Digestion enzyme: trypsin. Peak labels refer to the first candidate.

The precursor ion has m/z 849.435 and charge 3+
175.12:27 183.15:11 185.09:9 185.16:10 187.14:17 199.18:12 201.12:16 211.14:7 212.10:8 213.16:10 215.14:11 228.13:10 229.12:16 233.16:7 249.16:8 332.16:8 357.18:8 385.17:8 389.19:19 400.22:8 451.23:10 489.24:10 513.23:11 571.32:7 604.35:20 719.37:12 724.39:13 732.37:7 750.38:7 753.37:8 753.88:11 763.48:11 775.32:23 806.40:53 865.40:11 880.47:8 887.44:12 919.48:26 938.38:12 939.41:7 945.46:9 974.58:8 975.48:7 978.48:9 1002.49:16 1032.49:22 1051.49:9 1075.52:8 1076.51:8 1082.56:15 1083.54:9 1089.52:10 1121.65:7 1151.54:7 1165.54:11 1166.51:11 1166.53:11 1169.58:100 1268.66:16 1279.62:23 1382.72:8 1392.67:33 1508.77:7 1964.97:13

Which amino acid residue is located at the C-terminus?
R (arginine).

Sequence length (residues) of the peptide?
Residue count: 22.

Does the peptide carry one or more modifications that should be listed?
No modification to report.

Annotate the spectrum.
175.12 [y1], 211.14 [b2-NH3], 385.17 [internal-PASE], 513.23 [internal-PASEQ], 604.35 [y5], 719.37 [y6], 806.40 [y7], 919.48 [y8], 1002.49 [b9], 1032.49 [y17++], 1082.56 [y9], 1151.54 [y20-NH3++], 1165.54 [b10], 1169.58 [y10], 1268.66 [y11]

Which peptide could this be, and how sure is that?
{"KVPASEQFDYLVSYLSDEATKR": "90%"}